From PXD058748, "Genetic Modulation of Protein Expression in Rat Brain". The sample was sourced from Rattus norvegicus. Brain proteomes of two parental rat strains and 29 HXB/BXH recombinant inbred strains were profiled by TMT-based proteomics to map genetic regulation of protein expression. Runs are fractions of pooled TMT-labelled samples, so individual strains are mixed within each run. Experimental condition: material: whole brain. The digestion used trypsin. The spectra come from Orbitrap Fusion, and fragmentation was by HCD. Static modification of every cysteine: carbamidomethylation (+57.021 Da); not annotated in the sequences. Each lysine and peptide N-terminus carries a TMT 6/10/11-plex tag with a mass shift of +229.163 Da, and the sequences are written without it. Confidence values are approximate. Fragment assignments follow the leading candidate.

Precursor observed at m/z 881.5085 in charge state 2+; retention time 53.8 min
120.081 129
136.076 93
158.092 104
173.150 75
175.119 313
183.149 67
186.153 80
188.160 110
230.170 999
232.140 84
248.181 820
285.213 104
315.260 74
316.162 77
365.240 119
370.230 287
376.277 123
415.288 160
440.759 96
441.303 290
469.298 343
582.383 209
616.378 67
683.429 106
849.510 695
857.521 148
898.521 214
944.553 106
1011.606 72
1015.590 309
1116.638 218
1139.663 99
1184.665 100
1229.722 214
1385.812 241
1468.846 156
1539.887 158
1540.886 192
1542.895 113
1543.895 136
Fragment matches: y(1) +R (175.119), y(6) (616.378), y(9) +GLA (857.521), y(10) +S (944.553), y(11) +A (1015.590), y(12) +T (1116.638), y(13) +I (1229.722), y(15) +GV (1385.812), y(1)-NH3 (158.092), y(3)-NH3 (316.162), b(2)-CH4SO (370.230), b(3)-CH4SO (469.298), b(4)-CH4SO (582.383), b(5)-CH4SO (683.429), b(8)-CH4SO (898.521), b(9)-CH4SO (1011.606), b(11)-CH4SO (1139.663), precursor-CH4SO 2+ (849.510), whole tag (230.170)
Sequence: M[Oxidation]GVITASGLAGLLSAR
Probability: 0.99
Theoretical neutral mass: 1761.0021 Da
Precursor mass error: +0.2 ppm
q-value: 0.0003
Residues the ladder does not order: G2-V3, G8-A10, G11-A15